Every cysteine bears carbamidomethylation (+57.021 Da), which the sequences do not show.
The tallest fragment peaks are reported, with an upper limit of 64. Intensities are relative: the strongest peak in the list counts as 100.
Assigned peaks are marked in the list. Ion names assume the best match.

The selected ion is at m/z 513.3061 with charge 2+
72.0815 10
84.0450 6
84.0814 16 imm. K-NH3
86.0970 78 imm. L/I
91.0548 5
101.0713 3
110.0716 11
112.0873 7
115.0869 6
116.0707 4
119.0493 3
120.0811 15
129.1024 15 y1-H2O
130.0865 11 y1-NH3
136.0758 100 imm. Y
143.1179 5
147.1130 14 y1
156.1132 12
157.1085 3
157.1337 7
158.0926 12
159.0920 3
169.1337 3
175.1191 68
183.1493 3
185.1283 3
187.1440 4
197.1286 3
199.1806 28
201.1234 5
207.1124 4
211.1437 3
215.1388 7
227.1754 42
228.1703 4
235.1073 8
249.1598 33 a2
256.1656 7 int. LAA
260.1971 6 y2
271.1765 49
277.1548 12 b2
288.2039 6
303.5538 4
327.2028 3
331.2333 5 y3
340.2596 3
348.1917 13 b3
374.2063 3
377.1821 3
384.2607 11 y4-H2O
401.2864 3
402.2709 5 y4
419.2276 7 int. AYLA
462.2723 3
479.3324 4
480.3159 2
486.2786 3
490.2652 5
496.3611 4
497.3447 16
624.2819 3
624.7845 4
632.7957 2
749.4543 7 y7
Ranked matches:
- YLAYLAAIK | probable
Molecular formula: C51H80N10O12; Calculated mass: 1024.5957 Da; Bond coverage: 6 of 8; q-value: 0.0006; Protein match: Formate acetyltransferase (pflB, Q99WZ7); Organism: Staphylococcus aureus; Cleavage: one end was not made by the enzyme; Order not fixed by the main ion series: Y1-L2, Y4-L5

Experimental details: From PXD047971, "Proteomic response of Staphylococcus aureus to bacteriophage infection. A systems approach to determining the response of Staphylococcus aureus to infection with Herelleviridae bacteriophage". The sample under study is from Staphylococcus aureus. Cells were lysed with lysostaphin and deoxycholate, reduced with TCEP, alkylated with chloroacetamide, precipitated with chloroform-methanol, digested with trypsin and desalted on C18. Analysis was by nanoLC reversed-phase C18 on a Q Exactive HF-X with nano-ESI. Conditions of this sample: strain: SA191REV (sequence type 239); material: cells; medium: LB. Enzyme used for proteolysis: trypsin.